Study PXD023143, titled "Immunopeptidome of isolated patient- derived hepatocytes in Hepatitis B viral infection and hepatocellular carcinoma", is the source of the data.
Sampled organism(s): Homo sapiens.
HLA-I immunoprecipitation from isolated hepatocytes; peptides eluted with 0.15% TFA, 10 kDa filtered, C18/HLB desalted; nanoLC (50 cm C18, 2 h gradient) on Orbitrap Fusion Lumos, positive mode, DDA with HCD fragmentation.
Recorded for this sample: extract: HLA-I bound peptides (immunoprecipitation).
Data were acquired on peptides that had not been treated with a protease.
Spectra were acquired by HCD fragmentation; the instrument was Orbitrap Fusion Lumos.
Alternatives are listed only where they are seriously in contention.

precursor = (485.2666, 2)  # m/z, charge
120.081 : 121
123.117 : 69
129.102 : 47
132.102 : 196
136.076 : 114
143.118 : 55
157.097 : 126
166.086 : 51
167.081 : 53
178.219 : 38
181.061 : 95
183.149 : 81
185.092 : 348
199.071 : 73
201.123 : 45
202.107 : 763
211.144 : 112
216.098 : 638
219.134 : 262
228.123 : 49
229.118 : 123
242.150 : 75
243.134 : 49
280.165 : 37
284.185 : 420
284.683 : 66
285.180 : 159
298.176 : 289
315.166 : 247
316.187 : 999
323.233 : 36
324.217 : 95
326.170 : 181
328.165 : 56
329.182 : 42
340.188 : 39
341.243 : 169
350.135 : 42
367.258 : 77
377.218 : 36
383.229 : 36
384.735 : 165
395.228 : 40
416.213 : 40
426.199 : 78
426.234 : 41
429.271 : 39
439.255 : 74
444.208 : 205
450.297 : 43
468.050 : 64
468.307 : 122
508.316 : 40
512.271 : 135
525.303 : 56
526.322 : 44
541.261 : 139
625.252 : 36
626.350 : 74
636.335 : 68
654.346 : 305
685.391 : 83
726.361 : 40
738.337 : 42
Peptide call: SQVEPLPSL 0.99
PTMs: none | Monoisotopic mass: 968.5179 Da | Protein: Germinal-center associated nuclear protein (MCM3AP, O60318) | Residues: 279-287 | Protein's organism: Homo sapiens | Observed mass: 968.519 Da | Residues whose order the peaks leave open: S1-Q2
Peak assignments: 132.102 y1, 157.097 internal PS-CO, 167.081 internal PS-H2O, 183.149 internal PL-CO, 185.092 internal PS, 199.071 b2-NH3, 201.123 y2-H2O, 211.144 internal PL, 216.098 b2, 219.134 y2, 229.118 internal VE, 298.176 y3-H2O, 315.166 b3, 316.187 y3, 326.170 internal VEP, 340.188 internal EPL, 395.228 internal PLPS, 416.213 a4, 426.199 b4-H2O, 429.271 y4, 439.255 internal VEPL, 444.208 b4, 508.316 y5-H2O, 526.322 y5, 541.261 b5, 626.350 a6, 636.335 b6-H2O, 654.346 b6